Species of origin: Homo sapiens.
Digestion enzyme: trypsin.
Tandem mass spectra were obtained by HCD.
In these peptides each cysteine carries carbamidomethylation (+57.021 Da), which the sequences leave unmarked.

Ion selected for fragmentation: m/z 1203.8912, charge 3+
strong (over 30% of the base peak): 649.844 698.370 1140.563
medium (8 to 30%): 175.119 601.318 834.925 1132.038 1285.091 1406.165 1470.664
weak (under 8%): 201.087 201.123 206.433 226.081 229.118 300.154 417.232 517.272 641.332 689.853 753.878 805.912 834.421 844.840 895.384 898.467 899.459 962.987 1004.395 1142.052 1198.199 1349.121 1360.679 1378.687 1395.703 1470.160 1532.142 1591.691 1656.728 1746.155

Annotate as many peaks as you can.
175.119 y1+, 417.232 y7++, 517.272 y9++, 601.318 y11++, 649.844 y12++, 698.370 y13++, 805.912 y15++, 834.421 y16++, 898.467 y17++, 962.987 y18++, 1140.563 y21++, 1285.091 y24++, 1349.121 y25++, 1406.165 y26++, 229.118 b2+, 300.154 b3+, 641.332 y12-NH3++, 1378.687 y13-NH3+, 689.853 y13-NH3++, 753.878 y14-NH3++, 1132.038 y21-NH3++, 895.384 b8-H2O+, 201.123 a2+, 1198.199 precursor-NH3+++, 201.087 internal-AE

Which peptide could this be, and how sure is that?
EVAENQQNQSSDPEEEKGSQPPPAAESQSSLRR 99%

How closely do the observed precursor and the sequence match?
Compared with the calculated m/z (1203.8931), the error amounts to -1.6 ppm.

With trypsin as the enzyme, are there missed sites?
The number of missed sites is 2: after K17 and R32.

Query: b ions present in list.
b2 and b3.